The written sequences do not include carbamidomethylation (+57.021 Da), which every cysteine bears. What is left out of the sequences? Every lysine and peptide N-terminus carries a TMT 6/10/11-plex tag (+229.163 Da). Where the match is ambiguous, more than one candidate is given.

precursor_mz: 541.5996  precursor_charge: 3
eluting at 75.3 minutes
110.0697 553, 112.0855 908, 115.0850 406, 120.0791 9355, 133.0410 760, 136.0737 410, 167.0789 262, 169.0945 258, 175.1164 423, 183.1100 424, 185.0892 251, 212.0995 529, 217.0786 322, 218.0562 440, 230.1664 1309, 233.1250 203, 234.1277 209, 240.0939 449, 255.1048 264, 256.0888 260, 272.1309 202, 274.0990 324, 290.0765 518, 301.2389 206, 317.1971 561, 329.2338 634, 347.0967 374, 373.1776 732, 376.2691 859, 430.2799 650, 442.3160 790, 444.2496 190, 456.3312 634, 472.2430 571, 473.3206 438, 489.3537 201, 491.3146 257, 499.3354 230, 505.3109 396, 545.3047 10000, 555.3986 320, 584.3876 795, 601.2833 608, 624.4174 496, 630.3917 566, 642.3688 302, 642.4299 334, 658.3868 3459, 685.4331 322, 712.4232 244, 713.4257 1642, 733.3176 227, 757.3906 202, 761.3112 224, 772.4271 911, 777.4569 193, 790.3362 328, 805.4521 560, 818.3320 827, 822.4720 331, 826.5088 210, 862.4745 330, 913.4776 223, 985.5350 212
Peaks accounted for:
545.30 b3
120.08 F immonium
658.39 b4
230.17 whole tag
112.09 R-NH3 immonium
818.33 y7
133.04 C(cam) immonium
373.18 y3
430.28 b2
601.28 y5
472.24 y4
630.39 a4
317.20 b1
805.45 b5
290.08 CE internal
218.06 GC internal
175.12 y1
347.10 GCE internal
862.47 b6
255.10 y2-NH3
761.31 y6
272.13 y2
777.46 a5
Top hit: SLDLFGCEVTN[Ammonia-loss]R
Estimated confidence: more likely than not
Measured neutral mass: 1621.777 Da

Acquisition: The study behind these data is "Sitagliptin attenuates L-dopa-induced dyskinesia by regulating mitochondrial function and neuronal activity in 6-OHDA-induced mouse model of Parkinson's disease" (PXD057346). The sample comes from Mus musculus. Recorded for this sample: run type: fraction series; material: striatum; mixed conditions: vehicle + L-dopa and sitagliptin + L-dopa; fraction: fraction 01. Protease for the digest: trypsin. Spectra were acquired by HCD fragmentation; the instrument was Orbitrap Exploris 240.